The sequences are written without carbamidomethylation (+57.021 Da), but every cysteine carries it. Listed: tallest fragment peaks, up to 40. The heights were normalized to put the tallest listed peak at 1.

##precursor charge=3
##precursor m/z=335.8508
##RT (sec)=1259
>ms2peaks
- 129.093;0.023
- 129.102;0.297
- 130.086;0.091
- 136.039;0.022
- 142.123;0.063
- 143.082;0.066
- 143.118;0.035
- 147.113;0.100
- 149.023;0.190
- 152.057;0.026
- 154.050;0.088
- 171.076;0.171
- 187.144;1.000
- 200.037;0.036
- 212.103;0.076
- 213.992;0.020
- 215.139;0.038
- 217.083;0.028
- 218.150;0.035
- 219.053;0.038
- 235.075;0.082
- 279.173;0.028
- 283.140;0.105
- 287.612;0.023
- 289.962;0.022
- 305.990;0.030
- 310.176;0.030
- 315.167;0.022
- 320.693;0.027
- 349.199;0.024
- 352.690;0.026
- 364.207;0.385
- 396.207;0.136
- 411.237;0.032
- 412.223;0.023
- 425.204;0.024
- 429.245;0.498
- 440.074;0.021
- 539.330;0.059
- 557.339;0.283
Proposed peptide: TISM(+15.99)KPNAK (prob. 0.99)
Modifications: oxidation on M4
Chemical formula: C42H76N12O14S
Calculated monoisotopic mass: 1004.5325 Da
Mass error: -1.9 ppm
Matched intensity: 76%
Bond coverage: 6 of 8
Organism: Homo sapiens
Observed mass: 1004.531 Da
Stretches of unproven order: T1-I2, P6-N7
Fragment annotation:
  129.102 y1-H2O
  130.086 y1-NH3
  147.113 y1
  187.144 a2
  212.103 int(PN)
  215.139 b2
  218.150 y2
  235.075 int(SM(+15.99))
  279.173 y5++
  283.140 int(PNA)
  315.167 y3-NH3
  320.693 y6-CH4SO++
  352.690 y6++
  364.207 y7-CH4SO++
  396.207 y7++
  411.237 y4-H2O
  412.223 y4-NH3
  429.245 y4
  557.339 y5

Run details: Source organism: Homo sapiens. Fragmentation technique: HCD.